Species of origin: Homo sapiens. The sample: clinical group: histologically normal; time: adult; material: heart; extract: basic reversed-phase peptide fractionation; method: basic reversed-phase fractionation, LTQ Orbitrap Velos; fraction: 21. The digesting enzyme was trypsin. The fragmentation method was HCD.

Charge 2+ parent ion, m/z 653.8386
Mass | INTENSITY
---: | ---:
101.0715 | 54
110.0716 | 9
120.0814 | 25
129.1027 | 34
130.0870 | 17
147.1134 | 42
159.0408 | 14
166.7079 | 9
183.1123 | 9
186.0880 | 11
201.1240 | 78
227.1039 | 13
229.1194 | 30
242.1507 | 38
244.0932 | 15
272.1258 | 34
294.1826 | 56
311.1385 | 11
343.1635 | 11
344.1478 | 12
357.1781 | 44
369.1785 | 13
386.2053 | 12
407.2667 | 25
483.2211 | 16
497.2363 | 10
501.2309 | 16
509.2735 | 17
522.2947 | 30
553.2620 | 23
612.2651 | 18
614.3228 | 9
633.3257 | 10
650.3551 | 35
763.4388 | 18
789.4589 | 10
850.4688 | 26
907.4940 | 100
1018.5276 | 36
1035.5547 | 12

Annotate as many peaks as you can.
| m/z | ion |
|---|---|
| 147.1134 | y1 |
| 294.1826 | y2 |
| 407.2667 | y3 |
| 522.2947 | y4 |
| 650.3551 | y5 |
| 763.4388 | y6 |
| 850.4688 | y7 |
| 907.4940 | y8 |
| 1035.5547 | y9 |
| 159.0408 | b1 |
| 272.1258 | b2 |
| 129.1027 | y1-H2O |
| 130.0870 | y1-NH3 |
| 633.3257 | y5-NH3 |
| 1018.5276 | y9-NH3 |
| 509.2735 | y9-H2O(2+) |
| 183.1123 | int SL-H2O |
| 186.0880 | int QG |
| 201.1240 | int SL |
| 229.1194 | int DI |
| 242.1507 | int IQ |
| 244.0932 | int QD |
| 357.1781 | int LQD |
| 386.2053 | int IQGS |
| 101.0715 | immonium Q |
| 120.0814 | immonium F |

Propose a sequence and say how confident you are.
[+43.0058]-DIQGSLQDIFK
How sure: secure
Also possible: none

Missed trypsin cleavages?
Zero missed sites.

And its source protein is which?
Cadherin-13 (CDH13, P55290), residues 116 to 126.

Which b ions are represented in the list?
b1 and b2.

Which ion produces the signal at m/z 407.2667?
mz=407.2667; ion=y3; description=the last 3 residues (IFK), charge 1+